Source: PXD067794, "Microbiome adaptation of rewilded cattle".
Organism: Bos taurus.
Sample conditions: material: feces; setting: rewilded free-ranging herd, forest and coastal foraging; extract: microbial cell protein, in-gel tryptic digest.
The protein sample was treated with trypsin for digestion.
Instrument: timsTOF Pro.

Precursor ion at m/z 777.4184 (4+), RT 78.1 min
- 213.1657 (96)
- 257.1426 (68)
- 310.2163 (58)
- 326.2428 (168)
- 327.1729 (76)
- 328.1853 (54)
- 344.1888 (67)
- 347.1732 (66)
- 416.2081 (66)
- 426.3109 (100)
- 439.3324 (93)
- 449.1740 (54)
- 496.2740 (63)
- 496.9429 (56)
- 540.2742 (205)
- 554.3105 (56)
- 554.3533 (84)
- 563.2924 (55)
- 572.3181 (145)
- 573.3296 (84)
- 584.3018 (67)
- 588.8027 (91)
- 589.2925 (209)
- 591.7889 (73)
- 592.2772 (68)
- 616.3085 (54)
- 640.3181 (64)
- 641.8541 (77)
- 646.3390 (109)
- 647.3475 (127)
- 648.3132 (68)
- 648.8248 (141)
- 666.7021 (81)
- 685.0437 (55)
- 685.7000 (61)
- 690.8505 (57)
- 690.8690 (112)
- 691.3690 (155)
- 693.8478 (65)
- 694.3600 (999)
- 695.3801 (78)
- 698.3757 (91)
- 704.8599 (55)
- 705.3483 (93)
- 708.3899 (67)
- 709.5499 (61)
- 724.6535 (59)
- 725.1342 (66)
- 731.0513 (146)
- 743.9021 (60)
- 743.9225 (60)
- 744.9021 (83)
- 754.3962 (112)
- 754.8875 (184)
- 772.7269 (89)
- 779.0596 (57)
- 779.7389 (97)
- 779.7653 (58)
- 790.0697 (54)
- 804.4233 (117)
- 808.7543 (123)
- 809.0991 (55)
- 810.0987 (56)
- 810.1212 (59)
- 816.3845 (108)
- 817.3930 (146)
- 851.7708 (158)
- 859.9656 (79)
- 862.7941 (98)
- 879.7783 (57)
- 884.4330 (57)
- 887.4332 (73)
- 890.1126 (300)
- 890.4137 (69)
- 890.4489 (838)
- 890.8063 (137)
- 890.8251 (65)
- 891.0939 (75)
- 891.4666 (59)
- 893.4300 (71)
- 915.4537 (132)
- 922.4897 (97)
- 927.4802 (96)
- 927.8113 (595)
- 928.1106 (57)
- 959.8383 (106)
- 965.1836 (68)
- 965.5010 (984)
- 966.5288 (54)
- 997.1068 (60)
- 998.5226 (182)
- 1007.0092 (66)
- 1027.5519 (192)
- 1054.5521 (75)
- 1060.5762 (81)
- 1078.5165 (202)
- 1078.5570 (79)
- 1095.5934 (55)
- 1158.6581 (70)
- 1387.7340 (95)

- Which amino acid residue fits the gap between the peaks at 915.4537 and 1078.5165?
  The interval measures 163.0628 and matches tyrosine (Y), residue mass 163.0633.

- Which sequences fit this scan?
  IVLLDESFHPLNELVPLVYVEDPKGN[Deamidated]R - highly likely

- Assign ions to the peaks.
  694.36 is y12++, 965.50 is y25+++, 890.45 is y23+++ iso1, 927.81 is y24+++, 890.11 is y23+++, 589.29 is y10++, 1078.52 is y9+, 998.52 is y26+++, 326.24 is b3+, 851.77 is y22+++, 572.32 is y5+, 915.45 is y8+, 808.75 is y21+++, 754.40 is b13++, 816.38 is y7+, 779.74 is y20+++, 1387.73 is y12+, 439.33 is b4+, 554.35 is b5+, 1054.55 is b9+, 347.17 is y3+, 496.27 is y13+++, 743.90 is y13++, 685.04 is y18+++, 1095.59 is y19++

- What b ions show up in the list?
  b3, b4, b5, b9 and b13.